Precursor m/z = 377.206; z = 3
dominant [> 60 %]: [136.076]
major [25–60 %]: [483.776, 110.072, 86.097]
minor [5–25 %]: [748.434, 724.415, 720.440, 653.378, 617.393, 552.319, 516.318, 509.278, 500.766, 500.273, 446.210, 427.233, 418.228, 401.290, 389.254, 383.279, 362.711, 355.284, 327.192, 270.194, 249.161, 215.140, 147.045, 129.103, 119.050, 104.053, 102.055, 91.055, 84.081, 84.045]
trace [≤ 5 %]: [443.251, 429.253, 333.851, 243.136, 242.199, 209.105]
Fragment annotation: 84.045 (E-H2O immonium), 86.097 (L/I immonium), 102.055 (E immonium), 110.072 (H immonium), 136.076 (Y immonium), 209.105 (int. AH), 215.140 (int. LE-CO), 242.199 (int. RL-CO), 243.136 (int. LE), 249.161 (a2), 270.194 (int. RL), 327.192 (y5^2), 362.711 (y6^2), 383.279 (y3-H2O), 401.290 (y3), 418.228 (y7-H2O^2), 427.233 (y7^2), 483.776 (y8^2), 516.318 (y4), 653.378 (y5), 724.415 (y6)
Sequences that fit:
1) YLEAHDRLL [99%]
Monoisotopic mass: 1128.5928 Da
Explained intensity: 72%
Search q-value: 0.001
Taxon: Homo sapiens
Precursor neutral mass: 1128.596 Da
Order not shown by the fragments: R7-L9

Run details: The sample originates from Homo sapiens. Note that the peptides were measured with no protease digestion. Spectra were recorded on Orbitrap Fusion using HCD fragmentation.